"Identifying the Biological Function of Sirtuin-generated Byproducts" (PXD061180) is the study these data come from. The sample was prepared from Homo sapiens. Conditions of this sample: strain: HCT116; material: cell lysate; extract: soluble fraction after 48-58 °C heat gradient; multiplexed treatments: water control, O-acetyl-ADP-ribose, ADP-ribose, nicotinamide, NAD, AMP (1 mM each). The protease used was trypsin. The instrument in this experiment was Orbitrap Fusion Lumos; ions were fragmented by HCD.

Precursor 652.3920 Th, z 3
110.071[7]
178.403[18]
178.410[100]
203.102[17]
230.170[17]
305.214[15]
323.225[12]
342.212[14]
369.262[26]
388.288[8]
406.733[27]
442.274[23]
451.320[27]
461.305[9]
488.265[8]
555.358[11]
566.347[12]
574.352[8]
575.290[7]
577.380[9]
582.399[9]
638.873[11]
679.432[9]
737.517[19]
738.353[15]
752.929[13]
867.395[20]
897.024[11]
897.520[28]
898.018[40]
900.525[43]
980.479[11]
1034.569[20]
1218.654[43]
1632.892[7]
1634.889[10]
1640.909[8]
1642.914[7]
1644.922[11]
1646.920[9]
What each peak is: 451.320 y1 +K[+304.2071]; 566.347 y2 +D; 679.432 y3 +L; 1034.569 y6 +PEE; 1218.654 y8 +PS; 737.517 b1 +[+304.2071]-K[+304.2071]; 369.262 b1++; 461.305 b3++ +PS; 574.352 b5++ +PE; 638.873 b6++ +E; 752.929 b8++ +LD; 305.214 cleaved tag
Peptide call: [+304.2071]-K[+304.2071]PSPEELDK[+304.2071] 99%
PTMs: a TMTpro tag on the N-terminus, a TMTpro tag on K1 and a TMTpro tag on K9
Molecular formula: C69[13C]21H150N14[15N]6O26
Calculated monoisotopic mass: 1954.1557 Da
Precursor error: -0.8 ppm
Intensity explained: 29%
Cleavages seen: 6 of 8
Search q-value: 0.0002
From protein: Ubiquitin-associated domain-containing protein 1 (UBAC1, Q9BSL1)
Protein positions: 330-338
Protein's organism: Homo sapiens
Neutral mass: 1954.154 Da
Order not fixed by the main ion series: P2-S3, P4-E5